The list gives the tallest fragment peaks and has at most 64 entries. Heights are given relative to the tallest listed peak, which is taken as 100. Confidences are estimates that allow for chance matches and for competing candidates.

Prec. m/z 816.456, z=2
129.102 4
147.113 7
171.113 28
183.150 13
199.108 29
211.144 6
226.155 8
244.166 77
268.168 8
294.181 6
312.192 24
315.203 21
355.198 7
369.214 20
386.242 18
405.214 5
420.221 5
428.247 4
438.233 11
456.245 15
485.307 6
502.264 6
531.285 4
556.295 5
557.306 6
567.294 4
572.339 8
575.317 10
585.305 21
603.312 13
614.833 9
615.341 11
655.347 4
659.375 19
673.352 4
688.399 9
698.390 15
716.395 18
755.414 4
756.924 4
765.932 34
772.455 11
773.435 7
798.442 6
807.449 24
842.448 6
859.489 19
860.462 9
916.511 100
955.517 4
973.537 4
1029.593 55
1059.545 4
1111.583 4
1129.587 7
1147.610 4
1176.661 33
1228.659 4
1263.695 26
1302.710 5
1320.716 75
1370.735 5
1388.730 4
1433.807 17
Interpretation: TPIGSFLGSLSSVAAPK (99%)
Formula: C74H122N18O23 | Intensity explained: 92% | Source protein: acetyl-CoA C-acetyltransferase (Celly_2417, F0RHG8) | Location: 12-28 | Organism: Cellulophaga lytica | Order taken from the database: none
Assignments: 129.102: y1-18, 147.113: y1, 171.113: a2, 183.150: PI-28 internal, 199.108: b2, 211.144: PI internal, 226.155: y2-18, 244.166: y2, 268.168: PIG internal, 294.181: b3-18, 312.192: b3, 315.203: y3, 355.198: PIGS internal, 369.214: b4, 386.242: y4, 405.214: IGSF internal, 428.247: a5, 438.233: b5-18, 456.245: b5, 485.307: y5, 502.264: PIGSF internal, 572.339: y6, 575.317: a6, 585.305: b6-18, 603.312: b6, 659.375: y7, 688.399: a7, 698.390: b7-18, 716.395: b7, 755.414: b8-18, 756.924: y16-18(2+), 765.932: y16(2+), 772.455: y8, 807.449: parent-18(2+), 842.448: b9-18, 859.489: y9, 860.462: b9, 916.511: y10, 955.517: b10-18, 973.537: b10, 1029.593: y11, 1129.587: b12-18, 1147.610: b12, 1176.661: y12, 1228.659: b13-18, 1263.695: y13, 1302.710: y14-18, 1320.716: y14, 1370.735: b15-18, 1388.730: b15, 1433.807: y15

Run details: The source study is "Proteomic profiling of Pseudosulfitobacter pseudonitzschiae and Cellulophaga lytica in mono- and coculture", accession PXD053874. The study's record names Cellulophaga lytica and Pseudosulfitobacter pseudonitzschiae. The sample: material: cells from agar colonies; medium: RMAR agar (1.2% agar). Proteins were subjected to digestion with trypsin. Precursors were fragmented using HCD; instrument: Orbitrap Exploris 480.